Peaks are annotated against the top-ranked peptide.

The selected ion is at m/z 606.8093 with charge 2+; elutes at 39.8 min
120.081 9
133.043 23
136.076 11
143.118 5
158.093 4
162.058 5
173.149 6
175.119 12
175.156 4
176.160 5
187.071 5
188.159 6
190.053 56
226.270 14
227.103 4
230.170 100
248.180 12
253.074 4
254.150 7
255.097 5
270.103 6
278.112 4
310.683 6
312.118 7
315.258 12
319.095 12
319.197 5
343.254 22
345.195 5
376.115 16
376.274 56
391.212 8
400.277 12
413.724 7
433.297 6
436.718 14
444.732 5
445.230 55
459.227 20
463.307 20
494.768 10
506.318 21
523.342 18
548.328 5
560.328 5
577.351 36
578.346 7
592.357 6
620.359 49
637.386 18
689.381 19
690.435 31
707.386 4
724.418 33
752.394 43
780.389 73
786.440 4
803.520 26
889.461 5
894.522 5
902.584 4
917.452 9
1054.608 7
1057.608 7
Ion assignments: Imm-F 120.081 | a(1) 162.058 | b(1) 190.053 | cleaved tag 230.170 | b(2)-CH4SO 255.097 | b(3)-CH4SO 312.118 | b(2) 319.095 | b(3) 376.115 | y(1) 376.274 | y(2)-NH3 506.318 | y(2) 523.342 | y(3)-NH3 620.359 | y(3) 637.386 | y(4)-NH3 707.386 | y(4) 724.418 | y(6) 894.522
Candidate: [Acetyl]-M[Oxidation]EGISNFK[TMT6plex] (prob. 0.99)
PTMs: acetylation on the N-terminus, oxidation on M1 and a TMT 6/10/11-plex tag on K8
Share of listed intensity explained: 40%
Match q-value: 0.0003
Source protein: Lymphokine-activated killer T-cell-originated protein kinase (PBK, Q96KB5)
Protein positions: 1-8
Protein's organism: Homo sapiens
Precursor neutral mass: 1211.604 Da
Order not fixed by the main ion series: none

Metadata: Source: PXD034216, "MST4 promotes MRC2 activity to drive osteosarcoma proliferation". Species sampled: Homo sapiens. The sample: strain: SaOS-2; material: osteosarcoma cells; tmt mix: MST4 overexpression and empty vector control, three replicates each. Protease used: trypsin. Fragmentation was carried out by HCD, with Orbitrap Fusion as the instrument.